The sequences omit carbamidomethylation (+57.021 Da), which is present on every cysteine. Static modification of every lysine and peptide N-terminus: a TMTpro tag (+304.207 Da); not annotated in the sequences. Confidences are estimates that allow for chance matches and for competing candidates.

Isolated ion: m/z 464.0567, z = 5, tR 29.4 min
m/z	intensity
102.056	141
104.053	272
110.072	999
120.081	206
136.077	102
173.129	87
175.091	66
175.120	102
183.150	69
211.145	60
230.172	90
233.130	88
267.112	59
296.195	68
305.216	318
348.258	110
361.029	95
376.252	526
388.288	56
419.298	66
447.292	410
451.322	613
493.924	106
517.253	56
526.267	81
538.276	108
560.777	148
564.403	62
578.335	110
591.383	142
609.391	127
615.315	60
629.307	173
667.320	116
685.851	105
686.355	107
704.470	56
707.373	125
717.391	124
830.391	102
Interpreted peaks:
451.322	y1 +K
609.391	y3 +GT
376.252	b1 +A
447.292	b2 +A
578.335	b3 +M
707.373	b4 +E
560.777	b7²⁺ +FHE
629.307	b8²⁺ +H
685.851	b9²⁺ +L
591.383	y3-H2O
296.195	y3-H2O²⁺
704.470	y4-H2O
348.258	a1
419.298	a2
267.112	int. HE
517.253	int. HEHL
102.056	immonium E
104.053	immonium M
110.072	immonium H
120.081	immonium F
305.216	whole tag
686.355	b9²⁺ 13C
Likeliest peptide: AAMEFHEHLHSIGTK (99%)
Intensity explained: 76%
Backbone bonds with an ion: 9 of 14
Protein: Inactive phospholipase C-like protein 2 (Plcl2, Q8K394)
Protein positions: 1032-1046
Taxon: Mus musculus
Neutral mass: 2315.247 Da

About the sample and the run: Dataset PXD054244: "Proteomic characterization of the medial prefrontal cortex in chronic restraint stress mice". The material is from Mus musculus. Conditions of this sample: material: medial prefrontal cortex. Proteolytic enzyme: trypsin. Source instrument: Orbitrap Fusion Lumos.